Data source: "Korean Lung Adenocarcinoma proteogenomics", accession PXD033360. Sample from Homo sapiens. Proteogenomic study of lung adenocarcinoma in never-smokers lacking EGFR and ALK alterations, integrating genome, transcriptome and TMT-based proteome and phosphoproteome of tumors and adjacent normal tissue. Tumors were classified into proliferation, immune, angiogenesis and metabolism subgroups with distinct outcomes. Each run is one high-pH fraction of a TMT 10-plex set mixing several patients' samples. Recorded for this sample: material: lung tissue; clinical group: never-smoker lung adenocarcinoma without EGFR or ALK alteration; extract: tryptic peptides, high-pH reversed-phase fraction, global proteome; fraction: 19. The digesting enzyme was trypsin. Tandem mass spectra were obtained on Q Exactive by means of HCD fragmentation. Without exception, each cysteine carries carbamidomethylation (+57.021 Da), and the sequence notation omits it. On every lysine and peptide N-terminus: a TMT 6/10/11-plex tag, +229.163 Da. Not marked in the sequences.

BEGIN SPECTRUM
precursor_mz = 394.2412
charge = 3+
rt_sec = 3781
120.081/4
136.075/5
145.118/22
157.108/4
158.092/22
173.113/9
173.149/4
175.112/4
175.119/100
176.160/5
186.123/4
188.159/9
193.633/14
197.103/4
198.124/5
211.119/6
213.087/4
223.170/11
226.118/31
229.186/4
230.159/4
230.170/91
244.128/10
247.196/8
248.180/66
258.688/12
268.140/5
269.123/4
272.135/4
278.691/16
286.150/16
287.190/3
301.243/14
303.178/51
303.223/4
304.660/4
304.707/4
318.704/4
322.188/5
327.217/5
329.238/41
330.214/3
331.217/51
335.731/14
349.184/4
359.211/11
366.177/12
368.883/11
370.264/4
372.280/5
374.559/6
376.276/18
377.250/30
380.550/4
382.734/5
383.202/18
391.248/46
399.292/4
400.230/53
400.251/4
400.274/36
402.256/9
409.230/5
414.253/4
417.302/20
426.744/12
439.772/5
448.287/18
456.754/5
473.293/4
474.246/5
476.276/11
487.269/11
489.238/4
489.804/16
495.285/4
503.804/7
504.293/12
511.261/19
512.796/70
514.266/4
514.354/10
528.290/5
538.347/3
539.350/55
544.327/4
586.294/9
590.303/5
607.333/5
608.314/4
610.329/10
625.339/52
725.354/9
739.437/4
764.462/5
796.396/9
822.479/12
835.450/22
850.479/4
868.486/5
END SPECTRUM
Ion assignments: 175.119 [y1] | 230.170 [intact tag] | 539.350 [b3-NH3] | 400.230 [y3] | 625.339 [y5] | 303.178 [y2] | 391.248 [b5++] | 329.238 [b1] | 400.274 [b2] | 226.118 [internal-PQ] | 835.450 [y7-NH3] | 158.092 [y1-NH3] | 511.261 [y4-NH3] | 383.202 [y3-NH3] | 278.691 [b3++] | 286.150 [y2-NH3] | 301.243 [a1] | 426.744 [y7++] | 503.804 [b7++] | 198.124 [internal-PQ-CO] | 528.290 [y4] | 372.280 [a2] | 764.462 [b5-NH3] | 327.217 [b4++] | 439.772 [b6++] | 382.734 [b5-NH3++] | 495.285 [b7-NH3++] | 608.314 [y5-NH3] | 318.704 [b4-NH3++] | 157.108 [y1-H2O] | 304.660 [y5-NH3++]
Possible peptides:
1. VARPQPQR, 99%
Calculated monoisotopic mass: 1179.7039 Da
Mass error: -1.8 ppm
Bonds covered: 7 of 7